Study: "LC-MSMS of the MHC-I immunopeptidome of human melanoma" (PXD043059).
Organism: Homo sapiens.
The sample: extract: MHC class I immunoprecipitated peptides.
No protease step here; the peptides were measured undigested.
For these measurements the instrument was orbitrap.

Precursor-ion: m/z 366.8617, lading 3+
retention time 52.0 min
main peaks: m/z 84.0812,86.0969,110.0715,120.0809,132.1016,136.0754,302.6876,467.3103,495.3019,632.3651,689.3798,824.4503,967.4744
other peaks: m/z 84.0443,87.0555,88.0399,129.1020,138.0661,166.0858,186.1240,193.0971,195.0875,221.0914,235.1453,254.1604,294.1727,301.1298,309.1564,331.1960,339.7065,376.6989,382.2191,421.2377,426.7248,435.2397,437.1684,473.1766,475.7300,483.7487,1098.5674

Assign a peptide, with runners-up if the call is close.
- RPQIHGYDL (0.99)

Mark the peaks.
84.04 imm(Q-NH3)
86.10 imm(L/I)
88.04 imm(D)
110.07 imm(H)
132.10 y1
136.08 imm(Y)
193.10 int. GY-CO
195.09 int. HG
221.09 int. GY
254.16 b2
382.22 b3
426.72 b7 2+
467.31 a4
473.18 int. HGYD
475.73 b8-NH3 2+
495.30 b4
632.37 b5
689.38 b6
967.47 b8
1098.57 precursor